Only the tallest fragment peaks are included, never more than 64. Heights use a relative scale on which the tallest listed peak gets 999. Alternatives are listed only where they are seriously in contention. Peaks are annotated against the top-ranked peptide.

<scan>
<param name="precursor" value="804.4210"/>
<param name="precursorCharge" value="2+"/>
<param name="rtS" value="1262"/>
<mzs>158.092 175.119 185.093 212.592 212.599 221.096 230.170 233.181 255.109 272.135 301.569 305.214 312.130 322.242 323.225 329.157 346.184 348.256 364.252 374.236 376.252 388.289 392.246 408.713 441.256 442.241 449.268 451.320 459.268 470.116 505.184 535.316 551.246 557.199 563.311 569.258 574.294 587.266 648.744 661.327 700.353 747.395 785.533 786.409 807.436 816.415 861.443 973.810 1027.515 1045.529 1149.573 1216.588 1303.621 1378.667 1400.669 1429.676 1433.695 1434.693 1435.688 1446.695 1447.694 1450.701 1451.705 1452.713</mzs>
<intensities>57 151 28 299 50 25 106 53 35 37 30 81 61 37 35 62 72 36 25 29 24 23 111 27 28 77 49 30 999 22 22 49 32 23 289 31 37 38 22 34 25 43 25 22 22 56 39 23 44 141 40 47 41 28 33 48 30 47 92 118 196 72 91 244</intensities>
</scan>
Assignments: y1-NH3 158.092; y1 175.119; int(PS) 185.093; y2-NH3 272.135; intact tag 305.214; y3-NH3 329.157; y3 346.184; a1 364.252; b1 392.246; y4-H2O 441.256; y4-NH3 442.241; b2 449.268; y4 459.268; a3 535.316; b3 563.311; y5 574.294; int(PSSLSD) 587.266; y6 661.327; b5 747.395; b6-H2O 816.415; y8 861.443; y10-H2O 1027.515; y10 1045.529; b9 1149.573; y12 1216.588
Best match: (+304.21)-SGNPSSLSDIGNR (99%)
PTMs: a TMTpro tag on the N-terminus
Chemical formula: C59[13C]7H111N19[15N]2O25
Calculated monoisotopic mass: 1606.8236 Da
Precursor mass error: +2.4 ppm
Intensity explained: 54%
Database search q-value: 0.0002
Protein match: Voltage-dependent L-type calcium channel subunit beta-3 (Cacnb3, P54287)
Location: 138-150
Taxon: Rattus norvegicus
Neutral mass: 1606.827 Da
Order not fixed by the main ion series: P4-S5, S6-L7, G11-N12

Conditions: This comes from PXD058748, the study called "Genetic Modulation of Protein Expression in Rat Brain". The origin of the sample is Rattus norvegicus. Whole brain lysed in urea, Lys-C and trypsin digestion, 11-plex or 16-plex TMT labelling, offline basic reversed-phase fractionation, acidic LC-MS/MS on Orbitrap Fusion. Digestion enzyme: trypsin. The mass spectrometer used was Orbitrap Fusion, with HCD as the fragmentation method.